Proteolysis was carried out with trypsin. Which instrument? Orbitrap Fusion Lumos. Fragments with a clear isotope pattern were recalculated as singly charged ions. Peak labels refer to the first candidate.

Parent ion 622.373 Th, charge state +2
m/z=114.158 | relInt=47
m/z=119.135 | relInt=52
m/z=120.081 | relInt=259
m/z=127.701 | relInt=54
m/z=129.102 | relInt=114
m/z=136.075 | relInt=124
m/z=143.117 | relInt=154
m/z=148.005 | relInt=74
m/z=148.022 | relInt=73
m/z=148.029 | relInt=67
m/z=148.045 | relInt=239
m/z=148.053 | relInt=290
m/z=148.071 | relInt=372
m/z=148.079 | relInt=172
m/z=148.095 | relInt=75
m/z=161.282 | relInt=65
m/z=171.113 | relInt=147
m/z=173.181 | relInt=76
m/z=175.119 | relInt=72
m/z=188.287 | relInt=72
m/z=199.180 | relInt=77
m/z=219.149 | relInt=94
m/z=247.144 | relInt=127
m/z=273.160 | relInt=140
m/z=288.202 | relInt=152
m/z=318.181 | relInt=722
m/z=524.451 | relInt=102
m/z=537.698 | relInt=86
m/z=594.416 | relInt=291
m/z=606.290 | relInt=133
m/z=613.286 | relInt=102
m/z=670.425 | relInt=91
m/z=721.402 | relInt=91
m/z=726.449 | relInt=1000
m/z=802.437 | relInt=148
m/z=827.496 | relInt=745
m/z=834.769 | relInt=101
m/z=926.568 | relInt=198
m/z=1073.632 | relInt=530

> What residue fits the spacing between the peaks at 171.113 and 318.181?
Gap: 147.068 | Match: phenylalanine (F) | Residue mass: 147.068

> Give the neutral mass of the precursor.
Take the m/z, subtract 1.00728, multiply what remains by 2, and you get 1242.731 Da.

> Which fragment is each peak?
{"175.119": "y1", "288.202": "y2", "726.449": "y6", "827.496": "y7", "926.568": "y8", "1073.632": "y9", "171.113": "b2", "318.181": "b3", "143.117": "a2", "219.149": "internal VF-CO", "247.144": "internal VF", "120.081": "immonium F"}

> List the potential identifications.
AVFVTPLIDLR, probability 99%